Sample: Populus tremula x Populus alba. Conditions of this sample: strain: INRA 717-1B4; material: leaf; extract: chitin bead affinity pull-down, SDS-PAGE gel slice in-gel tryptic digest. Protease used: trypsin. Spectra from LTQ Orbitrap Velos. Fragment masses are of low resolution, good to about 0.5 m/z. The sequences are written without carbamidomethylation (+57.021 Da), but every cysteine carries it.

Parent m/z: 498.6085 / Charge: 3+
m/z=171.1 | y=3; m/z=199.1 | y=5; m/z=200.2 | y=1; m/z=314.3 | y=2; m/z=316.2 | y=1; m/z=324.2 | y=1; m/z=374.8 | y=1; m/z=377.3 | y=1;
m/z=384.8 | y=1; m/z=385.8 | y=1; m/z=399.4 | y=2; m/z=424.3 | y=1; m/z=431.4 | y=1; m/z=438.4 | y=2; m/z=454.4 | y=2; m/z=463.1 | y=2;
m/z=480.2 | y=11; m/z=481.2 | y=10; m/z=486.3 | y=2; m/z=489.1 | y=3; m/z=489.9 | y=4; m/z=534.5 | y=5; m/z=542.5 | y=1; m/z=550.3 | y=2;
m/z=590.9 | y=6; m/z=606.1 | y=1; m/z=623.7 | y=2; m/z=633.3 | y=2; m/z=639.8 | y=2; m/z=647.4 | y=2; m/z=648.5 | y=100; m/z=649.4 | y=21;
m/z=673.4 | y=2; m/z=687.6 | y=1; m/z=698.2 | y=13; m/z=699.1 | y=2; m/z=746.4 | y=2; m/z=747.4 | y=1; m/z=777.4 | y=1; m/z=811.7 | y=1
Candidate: VVDLAHIVADQWK
Probability correct: 99%
Not ruled out: none
Mods: none; Molecular formula: C69H108N18O19; Calculated mass: 1492.8038 Da; Mass error: -0.1 ppm; Explained intensity: 67%; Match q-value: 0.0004; Precursor neutral mass: 1492.804 Da; Stretches of unproven order: A5-I7, V8-K13
Matched peaks: 746.4 [y6]; 534.5 [y9^2]; 590.9 [y10^2]; 648.5 [y11^2]; 698.2 [y12^2]; 199.1 [b2]; 489.9 [y8-H2O^2]; 480.2 [b5-H2O]; 171.1 [a2]